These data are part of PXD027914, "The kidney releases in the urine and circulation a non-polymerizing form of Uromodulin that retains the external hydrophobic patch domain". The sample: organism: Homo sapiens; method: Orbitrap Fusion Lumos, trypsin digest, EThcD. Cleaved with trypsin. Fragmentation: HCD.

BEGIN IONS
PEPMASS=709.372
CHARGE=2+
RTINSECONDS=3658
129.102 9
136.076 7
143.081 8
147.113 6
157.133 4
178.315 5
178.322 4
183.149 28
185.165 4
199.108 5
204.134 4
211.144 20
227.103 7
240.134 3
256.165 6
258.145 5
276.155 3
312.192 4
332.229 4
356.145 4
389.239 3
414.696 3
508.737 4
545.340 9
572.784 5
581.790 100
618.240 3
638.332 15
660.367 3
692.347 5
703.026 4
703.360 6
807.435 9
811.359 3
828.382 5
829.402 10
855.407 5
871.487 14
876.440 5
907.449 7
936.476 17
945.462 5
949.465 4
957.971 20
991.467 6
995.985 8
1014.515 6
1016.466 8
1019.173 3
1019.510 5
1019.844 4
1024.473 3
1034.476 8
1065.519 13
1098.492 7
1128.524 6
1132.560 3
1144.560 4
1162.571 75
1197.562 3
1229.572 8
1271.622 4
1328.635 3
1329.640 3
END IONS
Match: AALPEEFDRIEK (99%)
PTMs: none
Elemental formula: C63H100N16O21
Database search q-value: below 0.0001
Precursor neutral mass: 1416.729 Da
What each peak is: 129.10: y(1)-H2O+ | 143.08: b(2)+ | 147.11: y(1)+ | 183.15: LP-CO internal | 199.11: PE-CO internal | 211.14: LP internal | 227.10: PE internal | 256.17: b(3)+ | 258.15: y(2)-H2O+ | 276.16: y(2)+ | 356.15: PEE internal | 389.24: y(3)+ | 545.34: y(4)+ | 572.78: y(9)-H2O++ | 581.79: y(9)++ | 618.24: PEEFD internal | 638.33: y(10)++ | 660.37: y(5)+ | 807.44: y(6)+ | 936.48: y(7)+ | 1065.52: y(8)+ | 1144.56: y(9)-H2O+ | 1162.57: y(9)+ | 1271.62: b(11)+